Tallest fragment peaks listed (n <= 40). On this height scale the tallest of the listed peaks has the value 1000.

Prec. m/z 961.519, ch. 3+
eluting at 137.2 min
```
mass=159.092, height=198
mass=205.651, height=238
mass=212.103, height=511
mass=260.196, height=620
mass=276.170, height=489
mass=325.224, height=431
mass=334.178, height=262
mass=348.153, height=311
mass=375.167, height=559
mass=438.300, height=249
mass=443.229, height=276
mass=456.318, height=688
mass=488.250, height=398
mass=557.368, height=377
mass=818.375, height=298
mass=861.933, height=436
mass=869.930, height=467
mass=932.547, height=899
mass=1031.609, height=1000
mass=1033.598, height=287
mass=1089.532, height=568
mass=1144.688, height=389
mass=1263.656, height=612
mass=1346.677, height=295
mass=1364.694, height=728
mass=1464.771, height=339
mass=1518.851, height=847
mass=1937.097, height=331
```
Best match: FKPSYVHSFGLTPNYIVFVETPVKI, fairly confident
Mods: none | From protein: Retinoid isomerohydrolase (RPE65, Q16518) | Species: Homo sapiens | Observed mass: 2881.535 Da
Identified fragments: int(PN) (212.103); y2 (260.196); b2 (276.170); int(PVK) (325.224); int(PSY) (348.153); int(PNY) (375.167); b4-NH3 (443.229); y4 (456.318); int(PNYI) (488.250); y5 (557.368); b15^2+ (869.930); y8 (932.547); y9 (1031.609); y10 (1144.688); b11 (1263.656); b12-H2O (1346.677); b12 (1364.694); y13 (1518.851); y17 (1937.097)

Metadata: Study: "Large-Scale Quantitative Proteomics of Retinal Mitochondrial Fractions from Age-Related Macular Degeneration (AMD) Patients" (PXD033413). The origin of the sample is Homo sapiens. Conditions of this sample: material: retinal pigment epithelium, organelle-enriched fraction; clinical group: early AMD (Minnesota Grading System stage 2). Digestion: trypsin. Data acquired on Orbitrap Fusion Lumos.